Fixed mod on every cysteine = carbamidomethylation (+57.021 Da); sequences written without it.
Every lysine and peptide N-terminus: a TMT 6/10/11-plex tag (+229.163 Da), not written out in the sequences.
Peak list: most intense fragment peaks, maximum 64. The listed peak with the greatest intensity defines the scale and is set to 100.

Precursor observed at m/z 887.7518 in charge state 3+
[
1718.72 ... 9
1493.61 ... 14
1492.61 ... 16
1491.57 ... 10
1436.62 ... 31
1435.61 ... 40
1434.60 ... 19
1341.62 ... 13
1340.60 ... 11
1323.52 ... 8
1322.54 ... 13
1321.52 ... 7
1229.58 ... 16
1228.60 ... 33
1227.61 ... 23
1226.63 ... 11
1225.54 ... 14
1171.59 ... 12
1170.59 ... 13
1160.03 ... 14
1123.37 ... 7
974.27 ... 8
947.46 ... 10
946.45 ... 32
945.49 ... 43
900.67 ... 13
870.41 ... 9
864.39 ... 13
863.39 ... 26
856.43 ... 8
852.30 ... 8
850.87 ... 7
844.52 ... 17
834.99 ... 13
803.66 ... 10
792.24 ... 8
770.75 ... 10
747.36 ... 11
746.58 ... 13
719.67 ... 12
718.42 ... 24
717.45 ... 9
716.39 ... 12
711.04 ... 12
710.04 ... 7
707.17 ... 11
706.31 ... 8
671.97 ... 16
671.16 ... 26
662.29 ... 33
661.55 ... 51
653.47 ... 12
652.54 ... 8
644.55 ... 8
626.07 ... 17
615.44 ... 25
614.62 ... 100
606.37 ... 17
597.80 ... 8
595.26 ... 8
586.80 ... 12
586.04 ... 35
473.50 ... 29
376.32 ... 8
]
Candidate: GMN[Deamidated]GDSSENQALGPQPNQDDK [likely, 75%] or other [unlikely, 25%]
Neutral mass: 2660.234 Da
Labelled peaks:
  614.62 y9^2+
  661.55 b11^2+
  945.49 y6
  586.04 y8^2+
  946.45 y6 isotope
  671.16 y10^2+
  1227.61 y9
  1434.60 b12
  626.07 b10^2+
  606.37 y3
  746.58 b13^2+
  1170.59 y8
  716.39 y4-H2O
  1340.60 y10
  1491.57 b13
  770.75 y12^2+
  376.32 y1
  652.54 b11-H2O^2+
  792.24 b6
  706.31 y11^2+
  1321.52 b11

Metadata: The biological material was derived from Homo sapiens. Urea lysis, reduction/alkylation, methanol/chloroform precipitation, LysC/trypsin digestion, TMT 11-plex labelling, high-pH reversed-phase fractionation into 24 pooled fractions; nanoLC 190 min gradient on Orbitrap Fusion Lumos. The protease here was trypsin. Spectra were recorded on Orbitrap Fusion Lumos using CID fragmentation. Low-resolution MS/MS; allow 0.5 m/z on fragment masses.